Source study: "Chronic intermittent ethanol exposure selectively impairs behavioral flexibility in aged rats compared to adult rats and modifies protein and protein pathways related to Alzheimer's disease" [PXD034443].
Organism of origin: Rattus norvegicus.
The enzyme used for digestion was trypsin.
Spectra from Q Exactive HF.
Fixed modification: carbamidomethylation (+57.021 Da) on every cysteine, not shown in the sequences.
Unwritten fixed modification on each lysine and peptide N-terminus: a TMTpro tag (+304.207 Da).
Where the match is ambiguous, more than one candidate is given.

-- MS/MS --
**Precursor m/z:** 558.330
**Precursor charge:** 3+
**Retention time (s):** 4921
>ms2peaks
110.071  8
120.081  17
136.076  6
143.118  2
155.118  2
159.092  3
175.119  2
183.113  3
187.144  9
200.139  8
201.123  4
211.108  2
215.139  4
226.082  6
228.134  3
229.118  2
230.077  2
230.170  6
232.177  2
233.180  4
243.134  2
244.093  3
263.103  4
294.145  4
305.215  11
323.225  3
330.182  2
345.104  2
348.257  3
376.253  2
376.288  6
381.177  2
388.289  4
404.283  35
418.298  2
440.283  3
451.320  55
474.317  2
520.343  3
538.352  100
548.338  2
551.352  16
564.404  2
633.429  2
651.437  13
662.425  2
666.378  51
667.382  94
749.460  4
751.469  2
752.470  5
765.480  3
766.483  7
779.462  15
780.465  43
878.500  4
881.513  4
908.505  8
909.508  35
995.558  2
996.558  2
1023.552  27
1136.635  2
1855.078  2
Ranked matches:
#1 VFDLENLSK - 99%
Molecular formula: C64[13C]14H127N13[15N]4O22; Monoisotopic mass: 1671.9693 Da; Matched intensity: 55%; Bonds covered: 8 of 8; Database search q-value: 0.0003; Source protein: Aspartoacylase (Aspa, Q9R1T5); Observed mass: 1671.968 Da
Labelled peaks:
- 451.320: y1
- 538.352: y2
- 651.437: y3
- 765.480: y4
- 404.283: b1
- 551.352: b2
- 666.378: b3
- 779.462: b4
- 908.505: b5
- 520.343: y2-H2O
- 633.429: y3-H2O
- 376.288: a1
- 751.469: a4
- 183.113: internal LS-H2O
- 200.139: internal NL-CO
- 201.123: internal LS
- 215.139: internal LE-CO
- 226.082: internal EN-H2O
- 228.134: internal NL
- 229.118: internal DL
- 243.134: internal LE
- 244.093: internal EN
- 263.103: internal FD
- 120.081: immonium F
- 305.215: cleaved tag